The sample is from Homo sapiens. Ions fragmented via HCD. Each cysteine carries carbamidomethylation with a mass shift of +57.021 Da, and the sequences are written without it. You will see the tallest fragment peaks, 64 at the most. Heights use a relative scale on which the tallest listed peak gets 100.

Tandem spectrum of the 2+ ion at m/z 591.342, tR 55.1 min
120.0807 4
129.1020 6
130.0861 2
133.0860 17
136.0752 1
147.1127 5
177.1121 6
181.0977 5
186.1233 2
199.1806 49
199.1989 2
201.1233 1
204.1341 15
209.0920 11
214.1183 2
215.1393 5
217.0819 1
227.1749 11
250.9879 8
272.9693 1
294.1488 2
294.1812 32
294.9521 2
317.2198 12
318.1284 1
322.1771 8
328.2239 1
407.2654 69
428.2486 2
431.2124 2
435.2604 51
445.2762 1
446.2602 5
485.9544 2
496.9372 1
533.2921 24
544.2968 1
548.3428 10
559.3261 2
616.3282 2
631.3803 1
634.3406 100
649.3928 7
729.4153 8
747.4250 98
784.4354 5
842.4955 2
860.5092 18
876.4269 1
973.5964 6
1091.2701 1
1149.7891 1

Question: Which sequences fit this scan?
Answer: (-17.03)-QPIILTSELGK
ID confidence: 99%

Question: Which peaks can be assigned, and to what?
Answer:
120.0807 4 ?
129.1020 6 y1-H2O+
130.0861 2 y1-NH3+
133.0860 17 ?
136.0752 1 ?
147.1127 5 y1+
177.1121 6 ?
181.0977 5 a2+
186.1233 2 y2-H2O+
199.1806 49 internal-II-CO
199.1989 2 ?
201.1233 1 ?
204.1341 15 y2+
209.0920 11 b2+
214.1183 2 ?
215.1393 5 internal-LT
217.0819 1 internal-SE
227.1749 11 internal-II
250.9879 8 ?
272.9693 1 ?
294.1488 2 ?
294.1812 32 a3+
294.9521 2 ?
317.2198 12 y3+
318.1284 1 internal-TSE
322.1771 8 b3+
328.2239 1 internal-ILT
407.2654 69 a4+
428.2486 2 y4-H2O+
431.2124 2 internal-LTSE
435.2604 51 b4+
445.2762 1 ?
446.2602 5 y4+
485.9544 2 ?
496.9372 1 ?
533.2921 24 y5+
544.2968 1 ?
548.3428 10 b5+
559.3261 2 ?
616.3282 2 y6-H2O+
631.3803 1 b6-H2O+
634.3406 100 y6+
649.3928 7 b6+
729.4153 8 y7-H2O+
747.4250 98 y7+
784.4354 5 ?
842.4955 2 y8-H2O+
860.5092 18 y8+
876.4269 1 ?
973.5964 6 y9+
1091.2701 1 ?
1149.7891 1 ?